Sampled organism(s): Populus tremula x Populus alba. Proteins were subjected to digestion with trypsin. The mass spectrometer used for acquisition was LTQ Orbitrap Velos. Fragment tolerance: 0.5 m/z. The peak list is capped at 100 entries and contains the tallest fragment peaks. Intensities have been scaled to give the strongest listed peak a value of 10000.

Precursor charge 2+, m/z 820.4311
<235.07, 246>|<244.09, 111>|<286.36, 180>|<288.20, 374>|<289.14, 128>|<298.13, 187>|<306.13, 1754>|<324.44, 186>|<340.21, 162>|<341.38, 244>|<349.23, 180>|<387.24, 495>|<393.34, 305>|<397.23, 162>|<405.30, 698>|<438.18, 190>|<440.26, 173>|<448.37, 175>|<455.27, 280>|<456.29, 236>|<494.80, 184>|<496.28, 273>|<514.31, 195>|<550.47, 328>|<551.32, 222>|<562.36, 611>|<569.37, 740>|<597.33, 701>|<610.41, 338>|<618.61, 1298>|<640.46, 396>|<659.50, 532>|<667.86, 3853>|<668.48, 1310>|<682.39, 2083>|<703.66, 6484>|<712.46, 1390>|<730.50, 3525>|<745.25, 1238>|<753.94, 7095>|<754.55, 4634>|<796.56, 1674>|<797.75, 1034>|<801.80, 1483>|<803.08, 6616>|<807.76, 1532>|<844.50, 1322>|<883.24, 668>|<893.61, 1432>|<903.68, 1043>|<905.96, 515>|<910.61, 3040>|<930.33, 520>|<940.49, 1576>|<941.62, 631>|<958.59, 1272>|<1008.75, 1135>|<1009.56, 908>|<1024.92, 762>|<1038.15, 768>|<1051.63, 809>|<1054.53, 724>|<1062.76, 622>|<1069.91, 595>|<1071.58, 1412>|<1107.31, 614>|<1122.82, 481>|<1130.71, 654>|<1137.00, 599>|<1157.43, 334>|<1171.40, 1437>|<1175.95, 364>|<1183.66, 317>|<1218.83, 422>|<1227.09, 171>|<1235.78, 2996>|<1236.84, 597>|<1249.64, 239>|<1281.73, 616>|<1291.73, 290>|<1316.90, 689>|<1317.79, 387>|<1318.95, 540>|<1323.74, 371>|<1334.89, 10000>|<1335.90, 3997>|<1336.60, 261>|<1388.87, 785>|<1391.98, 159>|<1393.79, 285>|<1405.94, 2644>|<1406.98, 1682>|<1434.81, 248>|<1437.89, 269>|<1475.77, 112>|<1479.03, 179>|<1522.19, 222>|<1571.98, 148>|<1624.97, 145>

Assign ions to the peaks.
235.07 [y2], 306.13 [y3], 405.30 [y4], 730.50 [y7], 844.50 [y8], 958.59 [y9], 1071.58 [y10], 341.38 [b4], 569.37 [b6], 682.39 [b7], 796.56 [b8], 910.61 [b9], 1122.82 [b11], 1235.78 [b12], 1334.89 [b13], 1405.94 [b14], 288.20 [y3-H2O], 387.24 [y4-H2O], 712.46 [y7-H2O], 940.49 [y9-H2O], 1054.53 [y10-NH3], 1281.73 [y12-H2O], 1437.89 [y14-H2O], 893.61 [b9-NH3], 1218.83 [b12-NH3], 1316.90 [b13-H2O], 1388.87 [b14-NH3], 797.75 [b8 iso1], 941.62 [y9-H2O iso1], 1236.84 [b12 iso1], 1335.90 [b13 iso1], 1406.98 [b14 iso1]

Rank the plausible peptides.
AIGVDLLNNPDLVATD - very high

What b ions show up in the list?
b4, b6, b7, b8, b9, b11, b12, b13 and b14.

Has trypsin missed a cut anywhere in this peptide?
No site was missed.

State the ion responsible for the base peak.
The signal at m/z 1334.89 is annotated b13: the first 13 residues (AIGVDLLNNPDLV), charge 1+.

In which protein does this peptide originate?
Chitin-binding type-1 domain-containing protein (POPTR_004G182000, B9H1P7, Populus trichocarpa), residues 199 to 214 (not unique: other genes encoding it, 10).